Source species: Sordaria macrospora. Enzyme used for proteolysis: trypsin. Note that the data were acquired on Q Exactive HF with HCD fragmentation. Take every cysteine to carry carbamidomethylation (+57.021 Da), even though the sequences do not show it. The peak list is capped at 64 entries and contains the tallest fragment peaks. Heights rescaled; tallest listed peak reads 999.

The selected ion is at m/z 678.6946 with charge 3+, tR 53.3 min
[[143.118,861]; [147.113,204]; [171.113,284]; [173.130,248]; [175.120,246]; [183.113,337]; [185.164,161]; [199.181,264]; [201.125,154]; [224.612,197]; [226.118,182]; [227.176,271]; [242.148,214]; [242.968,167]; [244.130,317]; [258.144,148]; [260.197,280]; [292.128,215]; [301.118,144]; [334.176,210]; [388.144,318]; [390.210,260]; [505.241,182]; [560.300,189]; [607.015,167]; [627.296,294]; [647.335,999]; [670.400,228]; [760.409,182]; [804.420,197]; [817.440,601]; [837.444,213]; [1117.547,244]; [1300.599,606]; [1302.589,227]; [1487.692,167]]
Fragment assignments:
y1: 147.113
y2: 260.197
y5: 560.300
y6: 647.335
y7: 760.409
y8: 817.440
y11: 1117.547
b2: 171.113
b3: 334.176
b8: 804.420
a2: 143.118
internal IS-CO: 173.130
internal IS-H2O: 183.113
internal IS: 201.125
internal LQ: 242.148
internal GIS: 258.144
internal YAG: 292.128
internal SAND: 388.144
Top candidate: AVYAGLQTLDGQGISANDLK - 0.90
Mods: none; Calculated monoisotopic mass: 2033.0429 Da; Precursor error: +9.3 ppm; Intensity explained: 58%; Neutral mass: 2033.062 Da; Order taken from the database: A1-V2, A4-T8, D10-Q12, A16-D18